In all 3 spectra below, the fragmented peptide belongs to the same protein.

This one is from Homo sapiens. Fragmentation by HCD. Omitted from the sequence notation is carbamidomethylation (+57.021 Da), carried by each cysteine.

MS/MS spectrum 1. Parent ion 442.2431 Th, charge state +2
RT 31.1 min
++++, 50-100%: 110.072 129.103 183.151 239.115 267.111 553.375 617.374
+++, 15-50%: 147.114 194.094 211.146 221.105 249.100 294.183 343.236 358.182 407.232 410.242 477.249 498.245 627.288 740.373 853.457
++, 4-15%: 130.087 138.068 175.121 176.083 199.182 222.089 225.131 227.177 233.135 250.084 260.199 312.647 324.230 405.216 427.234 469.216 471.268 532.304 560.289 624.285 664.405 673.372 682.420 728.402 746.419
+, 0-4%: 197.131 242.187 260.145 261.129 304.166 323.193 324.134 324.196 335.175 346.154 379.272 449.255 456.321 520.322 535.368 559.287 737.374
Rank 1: HEPIM(ox)LK
Confidence: confident, 99%
Peak identities:
  110.07 Imm-H
  129.10 y_1-18
  130.09 y_1-17
  147.11 y_1
  239.12 a_2
  242.19 y_2-18
  249.10 b_2-18
  260.20 y_2
  267.11 b_2
  312.65 b_5^2
  343.24 y_3-64
  346.15 b_3-18
  358.18 internal-PIM(ox)
  407.23 y_3
  410.24 precursor-64^2
  449.26 a_4
  456.32 y_4-64
  471.27 internal-PIM(ox)L
  477.25 b_4
  520.32 y_4
  553.38 y_5-64
  560.29 b_5-64
  617.37 y_5
  624.29 b_5
  673.37 b_6-64
  682.42 y_6-64
  728.40 y_6-18
  737.37 b_6
  746.42 y_6

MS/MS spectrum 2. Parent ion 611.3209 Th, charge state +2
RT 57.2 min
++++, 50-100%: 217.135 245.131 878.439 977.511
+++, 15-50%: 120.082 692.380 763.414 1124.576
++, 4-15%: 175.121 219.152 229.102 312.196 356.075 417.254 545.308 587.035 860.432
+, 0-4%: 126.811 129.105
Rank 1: PFVDAFQLER
Confidence: confident, 99%
Peak identities:
  120.08 Imm-F
  175.12 y_1
  217.14 a_2
  245.13 b_2
  417.25 y_3
  545.31 y_4
  692.38 y_5
  763.41 y_6
  860.43 y_7-18
  878.44 y_7
  977.51 y_8
  1124.58 y_9

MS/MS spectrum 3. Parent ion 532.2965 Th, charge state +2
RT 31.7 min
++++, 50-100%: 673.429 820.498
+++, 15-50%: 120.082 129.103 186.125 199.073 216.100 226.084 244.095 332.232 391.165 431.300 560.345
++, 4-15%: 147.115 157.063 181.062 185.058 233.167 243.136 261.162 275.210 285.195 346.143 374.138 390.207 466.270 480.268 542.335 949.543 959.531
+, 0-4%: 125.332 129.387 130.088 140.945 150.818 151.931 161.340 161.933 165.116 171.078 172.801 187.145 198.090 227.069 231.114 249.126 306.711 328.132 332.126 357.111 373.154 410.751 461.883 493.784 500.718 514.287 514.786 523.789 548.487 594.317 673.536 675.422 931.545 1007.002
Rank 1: NEFLEVGKK
Confidence: confident, 99%
Peak identities:
  120.08 Imm-F
  129.10 y_1-18
  130.09 y_1-17
  147.12 y_1
  186.13 internal-GK
  216.10 a_2
  226.08 b_2-18
  227.07 b_2-17
  233.17 internal-FL-28
  243.14 internal-LE
  244.10 b_2
  261.16 internal-FL
  275.21 y_2
  285.20 internal-VGK
  332.23 y_3
  373.15 b_3-18
  374.14 b_3-17
  390.21 internal-EFL
  391.17 b_3
  410.75 y_7^2
  431.30 y_4
  466.27 y_8-18^2
  523.79 precursor-17^2
  542.34 y_5-18
  560.35 y_5
  673.43 y_6
  820.50 y_7
  949.54 y_8

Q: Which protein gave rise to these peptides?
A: Eukaryotic translation initiation factor 3 subunit A (EIF3A, Q14152).

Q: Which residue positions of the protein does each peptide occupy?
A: NEFLEVGKK (16-24), HEPIMLK (47-53), PFVDAFQLER (460-469).

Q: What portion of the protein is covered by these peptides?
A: Of 1382 residues, they cover 26 (2%).